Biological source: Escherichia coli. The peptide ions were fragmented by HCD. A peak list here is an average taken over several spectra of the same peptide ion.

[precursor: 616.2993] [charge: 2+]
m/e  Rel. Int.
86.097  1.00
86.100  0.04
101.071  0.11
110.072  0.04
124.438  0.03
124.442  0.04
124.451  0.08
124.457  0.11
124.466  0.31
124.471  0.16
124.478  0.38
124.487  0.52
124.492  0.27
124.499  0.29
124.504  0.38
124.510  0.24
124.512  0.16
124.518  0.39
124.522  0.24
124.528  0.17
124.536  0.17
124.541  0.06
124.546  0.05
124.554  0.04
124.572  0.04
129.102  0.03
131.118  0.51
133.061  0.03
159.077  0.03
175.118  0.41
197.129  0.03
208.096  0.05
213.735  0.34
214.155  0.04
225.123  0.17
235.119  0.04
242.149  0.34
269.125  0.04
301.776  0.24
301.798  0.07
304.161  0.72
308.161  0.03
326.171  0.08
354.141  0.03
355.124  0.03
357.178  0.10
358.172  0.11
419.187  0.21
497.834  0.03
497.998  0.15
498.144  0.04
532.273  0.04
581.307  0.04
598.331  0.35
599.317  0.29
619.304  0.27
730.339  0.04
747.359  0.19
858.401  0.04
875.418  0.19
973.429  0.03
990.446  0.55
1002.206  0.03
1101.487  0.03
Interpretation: LQDQQSIDER
Posterior probability: 99%
Runners-up: none found
Modified residues: none | Chemical formula: C49H82N16O21 | Theoretical neutral mass: 1230.5840 Da | Cleavages seen: 8 of 9 | Protein: UPF0304 protein YfbU (yfbU, P0A8W8) | Protein positions: 79-88
Peaks accounted for:
- Imm-L/I, 86.097
- y2, 304.161
- y8, 990.446
- y1, 175.118
- b2, 242.149
- y5, 619.304
- y3, 419.187
- y7, 875.418
- y6, 747.359
- b2-NH3, 225.123
- Imm-Q, 101.071
- b3, 357.178
- a2, 214.155
- y7-NH3, 858.401
- y4, 532.273
- y6-NH3, 730.339
- y9-NH3, 1101.487